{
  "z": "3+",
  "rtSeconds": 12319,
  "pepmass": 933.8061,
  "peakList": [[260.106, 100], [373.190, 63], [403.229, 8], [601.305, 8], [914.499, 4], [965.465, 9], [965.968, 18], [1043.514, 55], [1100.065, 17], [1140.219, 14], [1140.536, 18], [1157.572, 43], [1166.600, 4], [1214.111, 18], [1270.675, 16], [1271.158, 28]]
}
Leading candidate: MQLIDIGVNLTNSSFHDQQAAIVER
Estimated confidence: 90%
Runners-up: none
Modifications: none; Error: -2.0 ppm; Intensity explained: 86%; Backbone bonds with an ion: 9 of 24; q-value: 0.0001; From protein: Mg-dependent cytoplasmic DNase / RNase (tatD, Q88KH9); Position in protein: 1-25; Order taken from the database: M1-Q2, G7-V8, N9-F15, H16-D17, Q18-I22, V23-R25
Assigned peaks: 403.23 y(3), 914.50 y(8), 1166.60 y(10), 965.47 y(17)²⁺, 1043.51 y(19)²⁺, 1100.07 y(20)²⁺, 1157.57 y(21)²⁺, 1214.11 y(22)²⁺, 1270.68 y(23)²⁺, 260.11 b(2), 373.19 b(3), 601.31 b(5), 965.97 y(17)²⁺+i

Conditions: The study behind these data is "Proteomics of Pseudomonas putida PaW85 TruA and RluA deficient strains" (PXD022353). Biological source: Pseudomonas putida KT2440. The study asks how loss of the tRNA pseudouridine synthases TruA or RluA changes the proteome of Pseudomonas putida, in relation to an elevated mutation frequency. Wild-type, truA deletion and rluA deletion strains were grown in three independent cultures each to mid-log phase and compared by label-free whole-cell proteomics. Sample details: strain: PaW85 (KT2440 isogenic); material: whole cells; genotype: rluA deletion; medium: M9 glucose + casamino acids; time: mid-log phase. The digest was prepared with trypsin. Note that the instrument was LTQ Orbitrap XL.